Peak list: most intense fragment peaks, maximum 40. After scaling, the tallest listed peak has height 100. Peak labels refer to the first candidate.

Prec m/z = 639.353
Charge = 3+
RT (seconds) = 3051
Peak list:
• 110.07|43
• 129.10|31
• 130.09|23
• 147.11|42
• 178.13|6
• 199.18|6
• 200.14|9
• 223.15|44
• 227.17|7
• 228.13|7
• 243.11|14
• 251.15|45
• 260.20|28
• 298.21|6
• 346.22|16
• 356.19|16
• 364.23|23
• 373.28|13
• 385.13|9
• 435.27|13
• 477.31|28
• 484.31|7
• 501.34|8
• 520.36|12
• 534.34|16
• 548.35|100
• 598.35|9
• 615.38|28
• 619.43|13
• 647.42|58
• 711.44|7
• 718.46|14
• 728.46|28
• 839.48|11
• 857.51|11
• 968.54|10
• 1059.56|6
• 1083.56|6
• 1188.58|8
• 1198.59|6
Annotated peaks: 147.11 = y1, 260.20 = y2, 373.28 = y3, 501.34 = y4, 615.38 = y5, 728.46 = y6, 857.51 = y7, 1198.59 = y10, 251.15 = b2, 364.23 = b3, 477.31 = b4, 548.35 = b5, 647.42 = b6, 718.46 = b7, 1188.58 = b11, 129.10 = y1-H2O, 130.09 = y1-NH3, 484.31 = y4-NH3, 598.35 = y5-NH3, 711.44 = y6-NH3, 968.54 = y8-H2O, 1083.56 = y9-H2O, 346.22 = b3-H2O, 223.15 = a2, 520.36 = a5, 619.43 = a6, 199.18 = int(IL-CO), 200.14 = int(LN-CO), 227.17 = int(IL), 228.13 = int(LN), 243.11 = int(NQ), 298.21 = int(LLA), 356.19 = int(LNQ), 110.07 = H immonium
Call: HILLAVAN(-nh3)DEELNQLLK [75%]

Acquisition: The sample was taken from Homo sapiens. RIPA lysis, anti-FLAG M2 bead immunoprecipitation, FASP trypsin digestion; nanoLC (C18, 60 min gradient) on Orbitrap Exploris 480 with FAIMS (-40/-60 V), DDA HCD, label-free. Enzyme: trypsin. Fragmentation was carried out by HCD, with Orbitrap Exploris 480 as the instrument.